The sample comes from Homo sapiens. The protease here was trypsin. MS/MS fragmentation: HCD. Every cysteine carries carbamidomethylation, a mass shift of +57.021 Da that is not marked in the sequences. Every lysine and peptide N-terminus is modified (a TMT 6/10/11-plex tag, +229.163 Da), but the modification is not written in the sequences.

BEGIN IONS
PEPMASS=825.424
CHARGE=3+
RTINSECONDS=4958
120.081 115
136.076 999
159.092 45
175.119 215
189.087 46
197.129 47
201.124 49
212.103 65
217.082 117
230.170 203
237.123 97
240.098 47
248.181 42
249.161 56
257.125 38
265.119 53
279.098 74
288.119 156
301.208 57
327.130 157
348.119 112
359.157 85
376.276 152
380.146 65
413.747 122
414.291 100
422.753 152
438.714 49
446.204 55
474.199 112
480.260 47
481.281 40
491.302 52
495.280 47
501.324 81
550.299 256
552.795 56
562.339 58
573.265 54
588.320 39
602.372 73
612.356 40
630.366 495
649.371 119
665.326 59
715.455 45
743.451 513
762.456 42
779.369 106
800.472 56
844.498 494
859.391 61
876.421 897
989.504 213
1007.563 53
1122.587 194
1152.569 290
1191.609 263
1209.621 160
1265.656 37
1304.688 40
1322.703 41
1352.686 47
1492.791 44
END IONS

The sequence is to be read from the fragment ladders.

The uncharged mass of the precursor at m/z 825.424 (3+) is 2473.250 Da.

y series | from C-terminus | start H2O + H+ (19.018):
y1 175.119: +156.101 = R
y? 550.299: +375.180 = a stretch that the mass alone does not identify
y? 665.326: +115.027 = D
y? 779.369: +114.043 = N
y? 876.421: +97.052 = P
y? 989.504: +113.083 = L/I
y? 1152.569: +163.065 = Y
y? 1265.656: +113.087 = L/I
y? 1352.686: +87.030 = S
Between the last y ion and the whole peptide (MH+): 1121.57 = a stretch that the mass alone does not identify

Reading the b ions from the N-terminus, with a proton (1.007) as the start:
b1 301.208: +300.201 = A with the terminal +229.16
b2 414.291: +113.083 = L/I
b3 501.324: +87.033 = S
b4 630.366: +129.042 = E
b5 743.451: +113.085 = L/I
b6 844.498: +101.047 = T
b7 1007.563: +163.065 = Y
b8 1122.587: +115.024 = D
b9 1209.621: +87.034 = S
b10 1322.703: +113.082 = L/I

Combined: ALSELTYDSLYLPND<gap 375.180>R. These steps give only the mass of each gap. L = Leu or Ile.

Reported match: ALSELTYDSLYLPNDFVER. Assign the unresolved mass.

375.180: FVE, 375.179 by calculation
Calculated mass 2473.258 Da; observed 2473.250 Da.

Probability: 0.99
Annotated peaks:
| m/z | ion |
|---|---|
| 120.081 | immonium F |
| 136.076 | immonium Y |
| 175.119 | y1 |
| 189.087 | int SE-CO |
| 201.124 | int LS |
| 212.103 | int PN |
| 217.082 | int SE |
| 230.170 | intact tag |
| 237.123 | int TY-CO |
| 265.119 | int TY |
| 279.098 | int YD |
| 301.208 | b1 |
| 327.130 | int PND |
| 380.146 | int TYD |
| 414.291 | b2 |
| 438.714 | y7++ |
| 474.199 | int PNDF |
| 501.324 | b3 |
| 550.299 | y4 |
| 573.265 | int PNDFV |
| 602.372 | a4 |
| 612.356 | b4-H2O |
| 630.366 | b4 |
| 665.326 | y5 |
| 715.455 | a5 |
| 743.451 | b5 |
| 779.369 | y6 |
| 844.498 | b6 |
| 859.391 | y7-NH3 |
| 876.421 | y7 |
| 989.504 | y8 |
| 1007.563 | b7 |
| 1122.587 | b8 |
| 1152.569 | y9 |
| 1191.609 | b9-H2O |
| 1209.621 | b9 |
| 1265.656 | y10 |
| 1304.688 | b10-H2O |
| 1322.703 | b10 |
| 1352.686 | y11 |